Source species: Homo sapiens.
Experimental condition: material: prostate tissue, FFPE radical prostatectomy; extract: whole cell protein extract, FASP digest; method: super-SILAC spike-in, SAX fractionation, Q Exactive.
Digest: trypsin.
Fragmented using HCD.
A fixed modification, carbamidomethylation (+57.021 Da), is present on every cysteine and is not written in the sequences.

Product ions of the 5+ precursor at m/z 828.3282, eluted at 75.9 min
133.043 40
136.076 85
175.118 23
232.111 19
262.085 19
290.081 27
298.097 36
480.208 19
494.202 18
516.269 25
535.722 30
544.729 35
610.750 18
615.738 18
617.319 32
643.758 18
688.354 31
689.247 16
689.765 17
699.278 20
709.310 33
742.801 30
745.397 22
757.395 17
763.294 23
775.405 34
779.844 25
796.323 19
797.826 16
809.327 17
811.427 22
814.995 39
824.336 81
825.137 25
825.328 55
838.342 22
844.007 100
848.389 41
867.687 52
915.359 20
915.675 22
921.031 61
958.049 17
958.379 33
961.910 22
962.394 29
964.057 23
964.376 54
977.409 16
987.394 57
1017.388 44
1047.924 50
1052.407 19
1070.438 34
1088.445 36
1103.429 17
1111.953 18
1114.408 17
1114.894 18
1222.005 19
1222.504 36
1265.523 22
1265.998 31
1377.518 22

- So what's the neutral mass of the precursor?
  It is 4136.605 Da, since (m/z − 1.00728) × 5 gives that value.

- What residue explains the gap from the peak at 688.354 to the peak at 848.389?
  Observed difference: 160.035. Matching residue: cysteine (C) with carbamidomethylation. Residue mass: 160.031.

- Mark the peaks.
  175.12 → y1 +R
516.27 → y4 +GFH
617.32 → y5 +T
688.35 → y6 +A
848.39 → y7 +C
610.75 → y10(2+) +ENE
797.83 → y13(2+) +CVD
961.91 → y16(2+) +GRN(+0.98)
1047.92 → y18(2+) +GD
1111.95 → y19(2+) +Q
1222.01 → y21(2+) +GY
815.00 → y21(3+)
1265.52 → y22(2+) +S
844.01 → y22(3+)
867.69 → y23(3+) +A
921.03 → y24(3+) +C
964.06 → y25(3+) +E
1017.39 → y26(3+) +C
796.32 → y35(5+)
298.10 → b2 +CH
709.31 → b7
824.34 → b8 +D
987.39 → b9 +Y
494.20 → b9(2+)
1088.45 → b10 +T
544.73 → b10(2+)
1377.52 → b12 +CE
480.21 → y8-H2O(2+)
1103.43 → y19-NH3(2+)
1070.44 → b10-H2O
535.72 → b10-H2O(2+)
615.74 → b11-H2O(2+)
133.04 → a1
262.09 → internal TC
290.08 → internal CE
136.08 → Imm-Y
1222.50 → y21(2+)+i

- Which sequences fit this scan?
  * CHPGTGVDYTCECASGYQGDGRN(+0.98)CVDENECATGFHR | very likely
* CHPGTGVDYTCECASGYQGDGRNCVDEN(+0.98)ECATGFHR | long shot